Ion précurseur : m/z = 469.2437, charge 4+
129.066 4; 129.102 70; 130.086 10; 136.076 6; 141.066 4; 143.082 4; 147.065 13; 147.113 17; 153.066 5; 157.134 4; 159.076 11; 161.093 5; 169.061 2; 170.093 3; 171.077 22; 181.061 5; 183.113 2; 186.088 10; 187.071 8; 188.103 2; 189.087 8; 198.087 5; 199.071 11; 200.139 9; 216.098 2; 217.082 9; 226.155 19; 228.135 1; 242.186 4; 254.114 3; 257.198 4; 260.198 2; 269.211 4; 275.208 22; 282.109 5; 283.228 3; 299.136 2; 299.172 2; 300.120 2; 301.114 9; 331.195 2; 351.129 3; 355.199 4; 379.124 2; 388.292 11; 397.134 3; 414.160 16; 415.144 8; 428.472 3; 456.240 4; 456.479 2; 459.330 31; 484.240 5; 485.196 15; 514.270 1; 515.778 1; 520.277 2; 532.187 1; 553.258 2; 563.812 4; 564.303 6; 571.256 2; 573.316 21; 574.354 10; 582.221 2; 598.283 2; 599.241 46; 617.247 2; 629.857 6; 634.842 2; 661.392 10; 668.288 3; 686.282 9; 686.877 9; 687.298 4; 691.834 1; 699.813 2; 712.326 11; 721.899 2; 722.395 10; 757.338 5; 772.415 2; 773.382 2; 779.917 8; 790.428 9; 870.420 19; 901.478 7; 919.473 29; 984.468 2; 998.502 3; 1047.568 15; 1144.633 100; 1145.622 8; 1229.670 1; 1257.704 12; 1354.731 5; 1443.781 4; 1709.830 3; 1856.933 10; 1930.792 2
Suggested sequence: QSTDANLPKEESDAIKK
P(correct): 99%
Share of listed intensity explained: 73%
Backbone bonds with an ion: 13 of 16
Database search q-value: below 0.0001
From protein: Biotin carboxylase (SMACR_09567, A0A8S8ZG96)
Position in protein: 2080-2096
Taxon: Sordaria macrospora
Interpreted peaks:
- y1-18, 129.102
- y1-17, 130.086
- y1, 147.113
- DA-28 internal, 159.076
- ST-28 internal, 161.093
- ST-18 internal, 171.077
- AN internal, 186.088
- DA internal, 187.071
- a2, 188.103
- ST internal, 189.087
- b2-18, 198.087
- b2-17, 199.071
- NL-28 internal, 200.139
- b2, 216.098
- TD internal, 217.082
- PK internal, 226.155
- NL internal, 228.135
- IK internal, 242.186
- y2-18, 257.198
- y2, 275.208
- b3-18, 299.136
- ANL internal, 299.172
- b3-17, 300.120
- DAN internal, 301.114
- y6^2, 331.195
- PKE internal, 355.199
- y3, 388.292
- b4-18, 414.160
- b4-17, 415.144
- y4, 459.330
- PKEE internal, 484.240
- b5-18, 485.196
- y9-17^2, 515.778
- y10-18^2, 563.812
- y10-17^2, 564.303
- y5, 574.354
- b11-18^2, 598.283
- b6-18, 599.241
- b6, 617.247
- y6, 661.392
- b13-17^2, 699.813
- b7-18, 712.326
- y13^2, 721.899
- y7-18, 772.415
- y7, 790.428
- y8, 919.473
- y9, 1047.568
- y10, 1144.633
- y11, 1257.704
- y12-17, 1354.731
- b16-18, 1709.830

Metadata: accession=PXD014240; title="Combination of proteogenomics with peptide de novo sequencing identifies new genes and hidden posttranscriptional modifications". The biological material was derived from Sordaria macrospora. Recorded for this sample: strain: R19027 (wild type); genotype: wild type; genome: PRJNA391581; material: mycelium; time: 7 days; medium: BMM liquid medium; method: trypsin digestion, pH 8. The protein sample was treated with trypsin for digestion.